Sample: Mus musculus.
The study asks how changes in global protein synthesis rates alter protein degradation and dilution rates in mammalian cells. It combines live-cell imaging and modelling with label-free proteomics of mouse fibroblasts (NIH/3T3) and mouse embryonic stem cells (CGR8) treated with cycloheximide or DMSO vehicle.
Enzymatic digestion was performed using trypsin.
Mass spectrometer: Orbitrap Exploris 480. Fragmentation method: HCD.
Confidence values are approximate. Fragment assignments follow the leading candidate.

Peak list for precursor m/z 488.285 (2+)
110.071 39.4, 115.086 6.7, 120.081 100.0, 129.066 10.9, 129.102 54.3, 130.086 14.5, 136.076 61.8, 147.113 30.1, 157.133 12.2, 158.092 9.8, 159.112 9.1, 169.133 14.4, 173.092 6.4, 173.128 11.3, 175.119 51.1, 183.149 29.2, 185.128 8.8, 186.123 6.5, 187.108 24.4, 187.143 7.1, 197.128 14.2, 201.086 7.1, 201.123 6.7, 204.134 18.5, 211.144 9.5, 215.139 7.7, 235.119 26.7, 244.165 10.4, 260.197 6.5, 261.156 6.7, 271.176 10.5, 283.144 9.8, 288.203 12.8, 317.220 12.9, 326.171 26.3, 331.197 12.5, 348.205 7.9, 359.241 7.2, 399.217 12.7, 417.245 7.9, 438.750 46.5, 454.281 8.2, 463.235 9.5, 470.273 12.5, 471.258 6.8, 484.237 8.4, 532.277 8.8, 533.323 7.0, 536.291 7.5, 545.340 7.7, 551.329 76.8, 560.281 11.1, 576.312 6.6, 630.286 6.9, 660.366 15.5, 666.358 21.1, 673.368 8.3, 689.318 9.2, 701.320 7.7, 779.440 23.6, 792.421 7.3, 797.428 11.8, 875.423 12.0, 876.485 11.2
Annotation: y1 +K 147.113 | y2 +G 204.134 | y3 +I 317.220 | y4 +H 454.281 | y5 +P 551.329 | y6 +D 666.358 | y7 +L 779.440 | y8 +P 876.485 | y8^2+ 438.750 | b2 +VP 197.128 | y1-H2O 129.102 | y1-NH3 130.086 | y2-H2O 186.123 | y2-NH3 187.108 | a2 169.133 | internal-PLD 326.171 | internal-PHI 348.205 | internal-PLDPH 560.281 | internal-PLDPHI 673.368 | immonium H 110.071
Match: VPLDPHIGK
Confidence: 0.99
PTMs: none; Explained intensity: 43%; Backbone bonds with an ion: 8 of 8; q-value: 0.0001; Organism: Mus musculus; Measured neutral mass: 974.555 Da